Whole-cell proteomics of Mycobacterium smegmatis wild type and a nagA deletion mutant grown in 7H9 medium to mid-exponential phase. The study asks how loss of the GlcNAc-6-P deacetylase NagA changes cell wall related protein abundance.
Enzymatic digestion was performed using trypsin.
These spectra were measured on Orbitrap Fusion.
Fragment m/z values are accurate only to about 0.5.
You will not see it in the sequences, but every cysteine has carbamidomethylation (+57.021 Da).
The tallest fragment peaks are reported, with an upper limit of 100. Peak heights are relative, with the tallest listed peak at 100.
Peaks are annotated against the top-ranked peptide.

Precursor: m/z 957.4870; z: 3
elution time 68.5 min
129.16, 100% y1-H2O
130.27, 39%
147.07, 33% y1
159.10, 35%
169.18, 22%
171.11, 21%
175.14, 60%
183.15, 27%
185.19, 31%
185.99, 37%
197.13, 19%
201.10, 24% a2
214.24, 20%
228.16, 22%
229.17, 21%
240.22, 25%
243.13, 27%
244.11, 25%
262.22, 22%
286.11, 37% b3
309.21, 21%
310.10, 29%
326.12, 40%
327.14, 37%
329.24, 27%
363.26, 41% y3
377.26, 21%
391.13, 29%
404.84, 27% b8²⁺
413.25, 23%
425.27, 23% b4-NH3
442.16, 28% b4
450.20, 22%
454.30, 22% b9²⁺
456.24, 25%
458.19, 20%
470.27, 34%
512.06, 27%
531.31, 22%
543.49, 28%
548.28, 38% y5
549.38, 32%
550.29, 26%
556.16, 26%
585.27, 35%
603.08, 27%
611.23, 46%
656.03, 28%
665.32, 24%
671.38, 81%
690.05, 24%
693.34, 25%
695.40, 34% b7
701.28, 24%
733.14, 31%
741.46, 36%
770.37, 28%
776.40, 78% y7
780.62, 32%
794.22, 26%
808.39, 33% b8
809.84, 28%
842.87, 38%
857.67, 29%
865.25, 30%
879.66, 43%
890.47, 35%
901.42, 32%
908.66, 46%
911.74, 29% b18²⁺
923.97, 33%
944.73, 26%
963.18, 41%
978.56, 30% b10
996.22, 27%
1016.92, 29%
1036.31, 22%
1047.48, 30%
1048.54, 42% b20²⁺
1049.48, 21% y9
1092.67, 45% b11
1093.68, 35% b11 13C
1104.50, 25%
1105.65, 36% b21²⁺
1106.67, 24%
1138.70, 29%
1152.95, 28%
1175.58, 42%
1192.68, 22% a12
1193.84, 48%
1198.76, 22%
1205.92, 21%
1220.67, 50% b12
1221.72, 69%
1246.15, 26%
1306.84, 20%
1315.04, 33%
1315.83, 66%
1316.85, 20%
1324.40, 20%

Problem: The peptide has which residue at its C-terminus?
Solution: K, that is, lysine.

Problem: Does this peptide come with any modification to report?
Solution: Negative.

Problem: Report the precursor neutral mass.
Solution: 2869.439 Da, obtained as 3 × (m/z − 1.00728).

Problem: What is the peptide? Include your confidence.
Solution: VEGRPVGIVANQPTQFAGCLDINASEK (very high)